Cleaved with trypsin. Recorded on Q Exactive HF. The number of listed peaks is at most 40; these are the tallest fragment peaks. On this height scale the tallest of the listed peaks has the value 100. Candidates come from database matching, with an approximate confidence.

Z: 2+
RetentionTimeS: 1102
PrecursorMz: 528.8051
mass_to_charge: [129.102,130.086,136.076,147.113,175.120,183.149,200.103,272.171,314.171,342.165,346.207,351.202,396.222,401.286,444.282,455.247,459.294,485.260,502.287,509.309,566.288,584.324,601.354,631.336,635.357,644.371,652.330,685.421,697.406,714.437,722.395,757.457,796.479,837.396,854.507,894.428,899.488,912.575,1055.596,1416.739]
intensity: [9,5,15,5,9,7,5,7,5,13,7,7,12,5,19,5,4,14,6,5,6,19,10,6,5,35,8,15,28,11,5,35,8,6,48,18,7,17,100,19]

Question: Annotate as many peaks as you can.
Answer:
y1-H2O+	129.102
y1-NH3+	130.086
y1+	147.113
y3+	346.207
internal PLNA	396.222
y4+	459.294
internal PLNAI	509.309
y6+	644.371
y7+	757.457
y8+	854.507

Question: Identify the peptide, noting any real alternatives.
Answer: TTPLNAIAQK
Match confidence: 0.99

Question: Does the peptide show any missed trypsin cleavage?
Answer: The peptide contains none.

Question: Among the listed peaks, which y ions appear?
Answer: y1, y3, y4, y6, y7 and y8.

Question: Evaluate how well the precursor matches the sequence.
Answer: Calculated m/z 528.8060 implies an error of -1.8 ppm.